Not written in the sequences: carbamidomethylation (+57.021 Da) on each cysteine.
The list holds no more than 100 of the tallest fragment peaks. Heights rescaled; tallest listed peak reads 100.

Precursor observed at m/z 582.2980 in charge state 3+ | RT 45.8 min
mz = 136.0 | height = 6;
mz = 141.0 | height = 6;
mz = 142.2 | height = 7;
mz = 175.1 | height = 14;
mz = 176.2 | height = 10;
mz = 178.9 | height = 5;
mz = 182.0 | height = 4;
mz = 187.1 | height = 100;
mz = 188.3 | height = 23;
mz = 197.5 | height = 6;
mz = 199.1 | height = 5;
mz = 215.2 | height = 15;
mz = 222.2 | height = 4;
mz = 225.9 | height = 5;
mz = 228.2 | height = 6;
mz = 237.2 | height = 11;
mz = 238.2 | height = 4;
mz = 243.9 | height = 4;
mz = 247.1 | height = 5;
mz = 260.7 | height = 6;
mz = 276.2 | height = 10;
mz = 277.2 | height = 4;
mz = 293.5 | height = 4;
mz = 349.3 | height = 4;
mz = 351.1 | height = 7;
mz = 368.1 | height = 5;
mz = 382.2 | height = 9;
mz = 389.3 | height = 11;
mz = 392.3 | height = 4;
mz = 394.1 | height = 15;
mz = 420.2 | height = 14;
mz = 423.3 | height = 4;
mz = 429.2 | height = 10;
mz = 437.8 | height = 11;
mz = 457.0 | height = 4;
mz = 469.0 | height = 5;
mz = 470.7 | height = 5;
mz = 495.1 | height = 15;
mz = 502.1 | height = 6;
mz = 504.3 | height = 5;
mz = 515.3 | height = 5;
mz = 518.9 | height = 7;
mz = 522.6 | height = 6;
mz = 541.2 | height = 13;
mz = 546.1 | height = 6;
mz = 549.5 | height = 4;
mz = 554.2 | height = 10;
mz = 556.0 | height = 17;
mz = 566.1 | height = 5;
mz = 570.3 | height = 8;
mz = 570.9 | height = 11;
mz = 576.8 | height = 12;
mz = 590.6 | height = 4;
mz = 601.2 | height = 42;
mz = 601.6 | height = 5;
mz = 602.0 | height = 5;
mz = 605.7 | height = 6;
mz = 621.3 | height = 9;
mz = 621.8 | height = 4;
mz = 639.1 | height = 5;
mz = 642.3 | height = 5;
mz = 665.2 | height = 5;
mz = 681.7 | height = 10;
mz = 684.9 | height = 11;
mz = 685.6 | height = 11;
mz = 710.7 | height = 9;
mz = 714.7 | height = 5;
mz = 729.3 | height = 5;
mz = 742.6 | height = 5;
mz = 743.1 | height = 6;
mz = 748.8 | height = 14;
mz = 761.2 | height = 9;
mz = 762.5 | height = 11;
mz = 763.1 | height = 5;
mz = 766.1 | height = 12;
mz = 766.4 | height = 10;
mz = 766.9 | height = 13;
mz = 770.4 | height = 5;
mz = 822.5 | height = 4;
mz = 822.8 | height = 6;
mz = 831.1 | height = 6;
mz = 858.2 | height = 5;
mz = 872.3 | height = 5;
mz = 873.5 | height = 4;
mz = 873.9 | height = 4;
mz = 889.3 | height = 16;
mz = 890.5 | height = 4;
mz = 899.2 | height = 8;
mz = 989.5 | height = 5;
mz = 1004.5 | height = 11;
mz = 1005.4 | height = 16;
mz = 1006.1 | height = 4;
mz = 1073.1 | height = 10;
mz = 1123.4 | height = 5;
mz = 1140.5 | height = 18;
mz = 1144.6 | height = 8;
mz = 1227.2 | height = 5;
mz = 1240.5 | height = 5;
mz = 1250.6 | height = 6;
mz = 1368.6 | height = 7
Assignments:
* 175.1 = y1
* 276.2 = y2
* 389.3 = y3
* 504.3 = y4
* 601.2 = y5
* 761.2 = y6
* 889.3 = y7
* 1140.5 = y9
* 570.9 = y9++
* 766.1 = y12++
* 822.5 = y13++
* 215.2 = b2
* 429.2 = b7++
* 1144.6 = b9
* 382.2 = b9+++
* 621.3 = b10++
* 187.1 = a2
* 136.0 = Y immonium
Best candidate: TLYKVHNQCPDITR 99%
Modifications: only the fixed ones | Formula: C75H121N23O23S | Precursor error: -0.3 ppm | Backbone bonds with an ion: 10 of 13 | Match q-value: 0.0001 | Species: Mus musculus | Measured neutral mass: 1743.872 Da | Order not shown by the fragments: Y3-V5, H6-N7

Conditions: Sample source (organism): Mus musculus. The protease used was trypsin. The fragment scans are low resolution (about ±0.5 m/z).